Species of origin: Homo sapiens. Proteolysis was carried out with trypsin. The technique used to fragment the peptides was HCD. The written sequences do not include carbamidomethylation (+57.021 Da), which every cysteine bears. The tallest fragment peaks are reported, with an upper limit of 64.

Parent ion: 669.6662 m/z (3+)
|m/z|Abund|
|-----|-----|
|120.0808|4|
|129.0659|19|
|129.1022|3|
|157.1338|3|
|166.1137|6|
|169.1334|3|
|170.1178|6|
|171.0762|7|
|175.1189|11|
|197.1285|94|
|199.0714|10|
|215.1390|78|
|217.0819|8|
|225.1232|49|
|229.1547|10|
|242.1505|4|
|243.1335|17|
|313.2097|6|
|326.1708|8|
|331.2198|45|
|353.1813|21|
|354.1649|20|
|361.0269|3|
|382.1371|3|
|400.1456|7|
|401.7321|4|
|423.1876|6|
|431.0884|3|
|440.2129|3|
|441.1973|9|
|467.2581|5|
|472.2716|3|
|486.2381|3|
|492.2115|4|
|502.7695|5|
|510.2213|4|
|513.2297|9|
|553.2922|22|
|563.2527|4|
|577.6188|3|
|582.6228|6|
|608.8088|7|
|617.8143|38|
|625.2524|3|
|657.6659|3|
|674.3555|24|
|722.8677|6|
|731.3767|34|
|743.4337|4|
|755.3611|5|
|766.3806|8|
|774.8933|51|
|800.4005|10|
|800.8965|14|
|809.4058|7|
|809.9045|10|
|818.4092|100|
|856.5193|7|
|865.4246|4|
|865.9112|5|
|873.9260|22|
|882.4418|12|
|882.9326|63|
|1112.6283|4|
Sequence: EIQ[Deamidated]SSNLETAMSVIGDRR
Estimated probability: 75%
Competing matches: EIQSSNLETAMSVIGDRR as its M+1 isotope 25%
Deamidation and a 13C precursor both add about 1 Da.
Observed mass: 2005.977 Da
Ions assigned, assuming the first: 166.1137 y2^2, 175.1189 y1, 199.0714 int. Q[Deamidated]S-H2O, 215.1390 a2, 217.0819 int. Q[Deamidated]S, 225.1232 b2-H2O, 243.1335 b2, 313.2097 y2-H2O, 331.2198 y2, 354.1649 b3-H2O, 401.7321 y7^2, 441.1973 b4-H2O, 486.2381 y4-NH3, 502.7695 y9^2, 553.2922 y10^2, 608.8088 y11-H2O^2, 617.8143 y11^2, 674.3555 y12^2, 722.8677 y13-NH3^2, 731.3767 y13^2, 755.3611 b7-H2O, 766.3806 y14-NH3^2, 774.8933 y14^2, 809.4058 y15-H2O^2, 809.9045 y15-H2O^2 M+1, 818.4092 y15^2, 873.9260 y16-H2O^2, 882.9326 y16^2